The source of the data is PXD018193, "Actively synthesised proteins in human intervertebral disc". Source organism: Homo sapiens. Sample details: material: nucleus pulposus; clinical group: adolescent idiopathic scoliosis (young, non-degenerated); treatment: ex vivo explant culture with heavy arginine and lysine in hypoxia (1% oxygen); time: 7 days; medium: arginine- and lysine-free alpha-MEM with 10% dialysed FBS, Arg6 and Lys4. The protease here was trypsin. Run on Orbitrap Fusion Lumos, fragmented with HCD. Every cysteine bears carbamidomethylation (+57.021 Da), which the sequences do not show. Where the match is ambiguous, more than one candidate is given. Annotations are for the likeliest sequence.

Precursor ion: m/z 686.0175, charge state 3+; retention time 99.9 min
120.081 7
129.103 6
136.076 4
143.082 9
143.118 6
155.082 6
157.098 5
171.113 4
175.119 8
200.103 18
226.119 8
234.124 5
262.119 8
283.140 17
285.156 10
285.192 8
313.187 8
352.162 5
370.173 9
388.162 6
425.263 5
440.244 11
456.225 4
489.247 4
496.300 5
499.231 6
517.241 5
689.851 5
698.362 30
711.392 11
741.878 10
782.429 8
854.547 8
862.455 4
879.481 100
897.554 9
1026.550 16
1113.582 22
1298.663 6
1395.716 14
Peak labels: 175.119 = y1; 425.263 = y3; 496.300 = y4; 711.392 = y6; 782.429 = y7; 879.481 = y8; 440.244 = y8^2; 1026.550 = y9; 1113.582 = y10; 1298.663 = y12; 1395.716 = y13; 698.362 = y13^2; 741.878 = y14^2; 143.082 = b1; 200.103 = b2; 313.187 = b3; 862.455 = y8-NH3; 689.851 = y13-NH3^2; 285.192 = a3; 143.118 = internal GL-CO; 155.082 = internal PG; 171.113 = internal GL; 234.124 = internal NF-CO; 262.119 = internal NF; 283.140 = internal PGQ; 285.156 = internal GLN; 370.173 = internal SPGQ; 517.241 = internal PGQSF; 120.081 = immonium F
Match: [Carbamyl]-VGLNFSPGQSFPASQAHLR
Probability: 0.85
Competing matches: none found
Modifications: carbamylation on the N-terminus
Chemical formula: C91H138N28O27
Explained intensity: 85%
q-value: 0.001
Source protein: Alpha-2-macroglobulin (A2M, Q7SIH1)
Residues: 568-586
Order not shown by the fragments: N4-F5, G8-Q9, S14-Q15, H17-L18